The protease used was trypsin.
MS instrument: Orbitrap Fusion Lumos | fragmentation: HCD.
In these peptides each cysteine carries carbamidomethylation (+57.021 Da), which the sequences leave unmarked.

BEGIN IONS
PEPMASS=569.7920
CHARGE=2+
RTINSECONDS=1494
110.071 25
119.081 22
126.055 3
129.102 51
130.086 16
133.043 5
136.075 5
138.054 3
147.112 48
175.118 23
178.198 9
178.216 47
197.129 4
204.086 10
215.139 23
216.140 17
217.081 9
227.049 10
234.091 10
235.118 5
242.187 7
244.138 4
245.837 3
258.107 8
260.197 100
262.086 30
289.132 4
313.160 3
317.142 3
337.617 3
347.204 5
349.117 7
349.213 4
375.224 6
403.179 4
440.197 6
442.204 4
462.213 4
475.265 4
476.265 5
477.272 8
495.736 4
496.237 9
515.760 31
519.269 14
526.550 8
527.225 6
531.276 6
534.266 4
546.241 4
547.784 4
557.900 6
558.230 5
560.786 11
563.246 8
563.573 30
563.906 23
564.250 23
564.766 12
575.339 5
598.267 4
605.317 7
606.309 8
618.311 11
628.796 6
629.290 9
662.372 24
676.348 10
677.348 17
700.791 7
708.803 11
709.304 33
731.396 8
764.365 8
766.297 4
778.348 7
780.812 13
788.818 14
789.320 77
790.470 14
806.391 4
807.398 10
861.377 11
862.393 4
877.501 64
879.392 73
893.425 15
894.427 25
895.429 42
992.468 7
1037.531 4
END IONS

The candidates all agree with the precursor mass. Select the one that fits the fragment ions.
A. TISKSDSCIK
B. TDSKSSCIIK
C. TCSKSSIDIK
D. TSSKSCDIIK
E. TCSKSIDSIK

Selected: C, TCSKSSIDIK.

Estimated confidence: high
Ions assigned: 147.11: y1 | 260.20: y2 | 375.22: y3 | 575.34: y5 | 662.37: y6 | 790.47: y7 | 877.50: y8 | 1037.53: y9 | 519.27: y9^2+ | 262.09: b2 | 349.12: b3 | 564.25: b5 | 764.37: b7 | 879.39: b8 | 440.20: b8^2+ | 992.47: b9 | 129.10: y1-H2O | 130.09: y1-NH3 | 242.19: y2-H2O | 861.38: b8-H2O | 234.09: a2 | 560.79: precursor-H2O^2+ | 133.04: imm C(cam)